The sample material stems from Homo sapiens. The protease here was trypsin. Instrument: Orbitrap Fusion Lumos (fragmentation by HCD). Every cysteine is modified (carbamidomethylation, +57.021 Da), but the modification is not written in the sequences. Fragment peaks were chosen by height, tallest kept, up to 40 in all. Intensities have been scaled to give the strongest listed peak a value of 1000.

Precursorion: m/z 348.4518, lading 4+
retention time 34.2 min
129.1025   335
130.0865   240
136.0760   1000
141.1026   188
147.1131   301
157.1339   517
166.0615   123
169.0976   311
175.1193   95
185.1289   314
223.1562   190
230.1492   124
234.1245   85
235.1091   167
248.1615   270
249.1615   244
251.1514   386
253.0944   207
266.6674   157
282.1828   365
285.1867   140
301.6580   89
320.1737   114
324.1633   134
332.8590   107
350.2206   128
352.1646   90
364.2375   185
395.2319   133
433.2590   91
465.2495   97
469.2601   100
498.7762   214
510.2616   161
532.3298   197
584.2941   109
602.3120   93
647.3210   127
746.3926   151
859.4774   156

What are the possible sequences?
PALLHLVHDFTK
ID confidence: confident

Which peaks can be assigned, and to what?
129.1025 y1-H2O+, 130.0865 y1-NH3+, 141.1026 a2+, 147.1131 y1+, 157.1339 AL-CO internal, 169.0976 b2+, 185.1289 AL internal, 223.1562 LH-CO internal, 230.1492 y2-H2O+, 248.1615 y2+, 251.1514 LH internal, 253.0944 HD internal, 266.6674 b5++, 282.1828 b3+, 324.1633 y5++, 332.8590 b9+++, 350.2206 HLV internal, 352.1646 VHD internal, 364.2375 LLH internal, 395.2319 y3+, 465.2495 LVHD internal, 498.7762 b9++, 510.2616 y4+, 532.3298 b5+, 647.3210 y5+, 746.3926 y6+, 859.4774 y7+

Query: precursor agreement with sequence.
That is an error of +0.9 ppm, since the calculated m/z is 348.4515.

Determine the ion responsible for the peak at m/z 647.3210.
m/z 647.3210 is y5+: the last 5 residues (HDFTK), charge 1+.

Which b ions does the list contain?
b2, b3, b5 and b9.

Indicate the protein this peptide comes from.
Solute carrier family 12 member 2 (SLC12A2, P55011), residues 802 to 813.